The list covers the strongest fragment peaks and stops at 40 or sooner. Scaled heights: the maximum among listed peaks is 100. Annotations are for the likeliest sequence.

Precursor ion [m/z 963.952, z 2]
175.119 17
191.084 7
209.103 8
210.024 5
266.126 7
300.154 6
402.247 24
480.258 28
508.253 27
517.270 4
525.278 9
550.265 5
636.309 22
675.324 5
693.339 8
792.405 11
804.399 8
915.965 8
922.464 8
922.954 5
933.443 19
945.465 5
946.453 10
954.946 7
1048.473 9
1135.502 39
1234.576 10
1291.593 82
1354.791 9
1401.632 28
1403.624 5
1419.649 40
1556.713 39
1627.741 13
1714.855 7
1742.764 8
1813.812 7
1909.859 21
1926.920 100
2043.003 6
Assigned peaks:
175.12	y_1 +R
402.25	y_3 +QV
517.27	y_4 +D
804.40	y_6 +TW
933.44	y_7 +E
1048.47	y_8 +D
1135.50	y_9 +S
1234.58	y_10 +V
1291.59	y_11 +G
1419.65	y_12 +Q
1556.71	y_13 +H
1627.74	y_14 +A
1742.76	y_15 +D
1813.81	y_16 +A
300.15	b_3 +LAD
508.25	b_5 +AH
636.31	b_6 +Q
693.34	b_7 +G
792.41	b_8 +V
1401.63	y_12-H2O
675.32	b_7-H2O
480.26	a_5
954.95	precursor-H2O²⁺
209.10	int AH
266.13	int HQ
Putative peptide: LADAHQGVSDETWDQVR
Reliability: 99%
Modifications: none
Elemental formula: C81H123N25O30
Monoisotopic mass: 1925.8868 Da
Backbone bonds with an ion: 14 of 16
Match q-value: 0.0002
Protein: Alkyl hydroperoxide reductase AhpD (ahpD1, A0ABY3YU00)
Location: 100-116
Residues the ladder does not order: T12-W13, Q15-V16

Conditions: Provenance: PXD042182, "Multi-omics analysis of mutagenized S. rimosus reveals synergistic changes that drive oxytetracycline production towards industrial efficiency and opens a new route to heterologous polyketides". The sample material stems from Streptomyces rimosus subsp. rimosus. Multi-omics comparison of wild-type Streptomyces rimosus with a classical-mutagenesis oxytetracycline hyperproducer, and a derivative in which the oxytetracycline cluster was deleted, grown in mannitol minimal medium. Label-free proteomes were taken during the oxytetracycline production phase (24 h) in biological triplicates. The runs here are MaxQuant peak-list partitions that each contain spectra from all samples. Experimental condition: material: cells. Enzymatic digestion was performed using trypsin. Recorded on Q Exactive HF. Multiply charged fragments may be listed at their singly charged m/z, since the data were charge-deconvoluted.